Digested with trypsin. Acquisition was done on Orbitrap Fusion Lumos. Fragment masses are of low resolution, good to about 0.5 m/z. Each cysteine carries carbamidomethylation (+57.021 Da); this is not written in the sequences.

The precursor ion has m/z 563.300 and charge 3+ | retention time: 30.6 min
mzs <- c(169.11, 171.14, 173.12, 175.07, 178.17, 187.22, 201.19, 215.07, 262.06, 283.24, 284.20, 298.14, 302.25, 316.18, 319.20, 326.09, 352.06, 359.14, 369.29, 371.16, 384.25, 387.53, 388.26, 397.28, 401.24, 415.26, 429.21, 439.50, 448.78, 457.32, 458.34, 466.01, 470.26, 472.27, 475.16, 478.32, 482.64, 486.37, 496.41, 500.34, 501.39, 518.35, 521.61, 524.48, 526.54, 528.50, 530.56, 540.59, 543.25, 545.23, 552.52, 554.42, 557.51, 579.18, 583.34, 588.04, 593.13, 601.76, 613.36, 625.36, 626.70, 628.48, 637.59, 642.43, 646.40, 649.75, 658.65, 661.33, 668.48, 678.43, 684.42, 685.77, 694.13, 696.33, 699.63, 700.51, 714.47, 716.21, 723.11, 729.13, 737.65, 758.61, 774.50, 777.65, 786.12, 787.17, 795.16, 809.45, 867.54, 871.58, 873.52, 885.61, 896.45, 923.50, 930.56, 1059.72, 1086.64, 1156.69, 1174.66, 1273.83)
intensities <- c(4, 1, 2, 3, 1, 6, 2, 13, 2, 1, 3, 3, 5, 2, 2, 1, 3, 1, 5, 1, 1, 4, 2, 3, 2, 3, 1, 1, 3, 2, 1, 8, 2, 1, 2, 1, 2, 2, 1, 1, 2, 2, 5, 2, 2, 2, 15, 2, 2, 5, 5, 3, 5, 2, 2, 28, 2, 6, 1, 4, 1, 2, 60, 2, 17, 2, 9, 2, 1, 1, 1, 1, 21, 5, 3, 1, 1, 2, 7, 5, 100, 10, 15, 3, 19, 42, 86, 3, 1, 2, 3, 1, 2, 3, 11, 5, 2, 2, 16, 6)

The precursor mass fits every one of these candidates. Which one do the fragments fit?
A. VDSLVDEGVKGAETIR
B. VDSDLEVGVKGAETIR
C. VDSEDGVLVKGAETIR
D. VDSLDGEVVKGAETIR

A - VDSLVDEGVKGAETIR. Matched ions (b and y): 23 for A, 17 for B, 14 for C and 19 for D.

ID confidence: very high, 99%
Annotation: 175.07 [y1], 187.22 [a2], 215.07 [b2], 284.20 [b3-H2O], 302.25 [b3], 397.28 [b4-H2O], 415.26 [b4], 448.78 [b9-H2O 2+], 466.01 [y9 2+], 518.35 [y4], 530.56 [y10 2+ or y15 3+], 588.04 [y11 2+], 637.59 [y12 2+], 646.40 [y6], 694.13 [y13 2+], 737.65 [y14 2+], 774.50 [y7], 786.12 [y15-H2O 2+], 795.16 [y15 2+], 873.52 [y8], 930.56 [y9], 1059.72 [y10], 1174.66 [y11], 1273.83 [y12]